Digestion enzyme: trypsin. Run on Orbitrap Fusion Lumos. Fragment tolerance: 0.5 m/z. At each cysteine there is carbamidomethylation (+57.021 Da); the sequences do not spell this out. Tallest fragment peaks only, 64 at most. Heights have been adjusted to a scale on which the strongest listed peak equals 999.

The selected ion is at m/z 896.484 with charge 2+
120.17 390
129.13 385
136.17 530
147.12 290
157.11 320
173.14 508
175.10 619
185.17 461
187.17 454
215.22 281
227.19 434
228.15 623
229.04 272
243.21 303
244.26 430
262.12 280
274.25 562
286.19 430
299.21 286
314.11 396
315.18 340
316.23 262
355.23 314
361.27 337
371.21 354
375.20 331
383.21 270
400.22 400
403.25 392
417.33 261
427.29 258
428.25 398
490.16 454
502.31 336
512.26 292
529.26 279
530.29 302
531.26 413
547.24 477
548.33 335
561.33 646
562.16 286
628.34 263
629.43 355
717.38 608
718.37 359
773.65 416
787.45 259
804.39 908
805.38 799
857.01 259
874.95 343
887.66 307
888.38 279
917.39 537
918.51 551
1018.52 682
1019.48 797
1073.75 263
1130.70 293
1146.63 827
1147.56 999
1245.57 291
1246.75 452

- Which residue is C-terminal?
  Arginine, i.e. R.

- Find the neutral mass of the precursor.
  M = (m/z − 1.00728) × 2 = 1790.953 Da.

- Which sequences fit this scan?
  TALNFVQTLSGVASEVR - confident

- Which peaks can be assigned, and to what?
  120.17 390 immonium F
129.13 385 ?
136.17 530 ?
147.12 290 ?
157.11 320 y1-H2O
173.14 508 b2
175.10 619 y1
185.17 461 ?
187.17 454 ?
215.22 281 ?
227.19 434 ?
228.15 623 ?
229.04 272 ?
243.21 303 ?
244.26 430 ?
262.12 280 ?
274.25 562 y2
286.19 430 b3
299.21 286 ?
314.11 396 ?
315.18 340 ?
316.23 262 ?
355.23 314 ?
361.27 337 ?
371.21 354 ?
375.20 331 ?
383.21 270 b4-NH3
400.22 400 b4
403.25 392 y3
417.33 261 ?
427.29 258 ?
428.25 398 ?
490.16 454 y4
502.31 336 ?
512.26 292 ?
529.26 279 b5-H2O
530.29 302 b5-NH3
531.26 413 ?
547.24 477 b5
548.33 335 ?
561.33 646 y5
562.16 286 y5 M+1
628.34 263 b6-H2O
629.43 355 ?
717.38 608 y7
718.37 359 y7 M+1
773.65 416 ?
787.45 259 y8-NH3
804.39 908 y8
805.38 799 ?
857.01 259 ?
874.95 343 ?
887.66 307 precursor-H2O²⁺
888.38 279 ?
917.39 537 y9
918.51 551 ?
1018.52 682 y10
1019.48 797 ?
1073.75 263 ?
1130.70 293 ?
1146.63 827 y11
1147.56 999 ?
1245.57 291 y12
1246.75 452 ?

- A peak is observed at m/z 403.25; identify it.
  Peak m/z 403.25 -> y3: the last 3 residues (EVR), charge 1+.

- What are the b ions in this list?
  b2, b3, b4 and b5.